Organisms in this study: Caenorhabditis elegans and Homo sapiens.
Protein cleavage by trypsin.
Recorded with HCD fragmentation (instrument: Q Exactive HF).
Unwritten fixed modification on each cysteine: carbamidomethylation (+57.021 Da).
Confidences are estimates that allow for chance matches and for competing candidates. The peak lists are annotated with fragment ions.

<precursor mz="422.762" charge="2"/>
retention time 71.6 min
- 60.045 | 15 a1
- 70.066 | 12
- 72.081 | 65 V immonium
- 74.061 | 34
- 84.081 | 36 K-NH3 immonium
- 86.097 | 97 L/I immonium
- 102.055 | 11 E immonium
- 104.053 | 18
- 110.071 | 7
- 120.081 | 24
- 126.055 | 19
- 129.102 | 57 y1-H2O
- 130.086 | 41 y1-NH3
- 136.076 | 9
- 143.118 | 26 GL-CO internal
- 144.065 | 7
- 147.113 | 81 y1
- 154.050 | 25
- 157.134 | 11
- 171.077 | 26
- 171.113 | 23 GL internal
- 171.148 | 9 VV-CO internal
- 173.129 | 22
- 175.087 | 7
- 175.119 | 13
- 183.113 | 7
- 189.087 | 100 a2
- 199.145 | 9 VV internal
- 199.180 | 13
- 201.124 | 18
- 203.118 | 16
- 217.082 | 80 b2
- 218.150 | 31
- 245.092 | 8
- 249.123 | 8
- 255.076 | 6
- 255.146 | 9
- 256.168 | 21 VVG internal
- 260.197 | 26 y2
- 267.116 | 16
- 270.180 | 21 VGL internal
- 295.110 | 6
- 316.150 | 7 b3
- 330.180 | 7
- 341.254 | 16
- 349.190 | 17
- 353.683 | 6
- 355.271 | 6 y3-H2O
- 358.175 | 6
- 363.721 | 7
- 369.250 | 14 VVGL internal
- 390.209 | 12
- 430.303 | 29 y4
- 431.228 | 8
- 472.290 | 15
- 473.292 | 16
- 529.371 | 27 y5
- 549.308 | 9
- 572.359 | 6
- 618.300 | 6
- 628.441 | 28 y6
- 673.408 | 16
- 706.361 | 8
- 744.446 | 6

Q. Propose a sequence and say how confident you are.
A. {"SEVVGLIK": 0.99}

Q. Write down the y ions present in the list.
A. y1, y2, y4, y5 and y6.

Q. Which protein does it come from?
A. Centromere/kinetochore protein zw10 homolog (czw-1, Q19642, Caenorhabditis elegans), residues 755 to 762.

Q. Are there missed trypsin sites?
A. None.